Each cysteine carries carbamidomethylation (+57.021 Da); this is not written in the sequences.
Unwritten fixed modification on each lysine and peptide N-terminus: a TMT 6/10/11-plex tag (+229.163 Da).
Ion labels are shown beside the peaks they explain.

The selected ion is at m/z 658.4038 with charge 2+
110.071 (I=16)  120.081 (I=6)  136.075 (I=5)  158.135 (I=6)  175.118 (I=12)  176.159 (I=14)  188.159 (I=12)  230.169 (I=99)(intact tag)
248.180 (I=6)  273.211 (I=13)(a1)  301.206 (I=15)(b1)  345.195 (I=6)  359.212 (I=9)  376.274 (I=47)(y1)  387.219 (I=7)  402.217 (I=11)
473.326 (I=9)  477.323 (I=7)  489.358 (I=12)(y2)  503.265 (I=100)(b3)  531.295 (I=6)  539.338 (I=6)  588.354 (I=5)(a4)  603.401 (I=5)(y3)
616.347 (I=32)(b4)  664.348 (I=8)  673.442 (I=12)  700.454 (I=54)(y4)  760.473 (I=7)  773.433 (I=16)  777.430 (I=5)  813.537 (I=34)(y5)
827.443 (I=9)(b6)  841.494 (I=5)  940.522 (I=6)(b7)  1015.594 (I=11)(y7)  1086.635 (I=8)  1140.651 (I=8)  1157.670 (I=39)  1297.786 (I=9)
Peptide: ASDLPNLK
Confidence in the match: near certain
Modified residues: only the fixed ones
Molecular formula: C53[13C]8H104N12[15N]2O17
Explained intensity: 63%
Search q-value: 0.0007
Protein match: Dynein axonemal heavy chain 7 (NEMVEDRAFT_v1g246369, A7SNG1)
Residues: 3337-3344
Organism: Nematostella vectensis
Residues whose order the peaks leave open: S2-D3

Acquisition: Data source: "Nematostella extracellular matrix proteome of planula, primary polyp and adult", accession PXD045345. Source species: Nematostella vectensis. The sample: material: decellularized mesoglea (extracellular matrix). Proteins were subjected to digestion with trypsin. MS instrument: Q Exactive.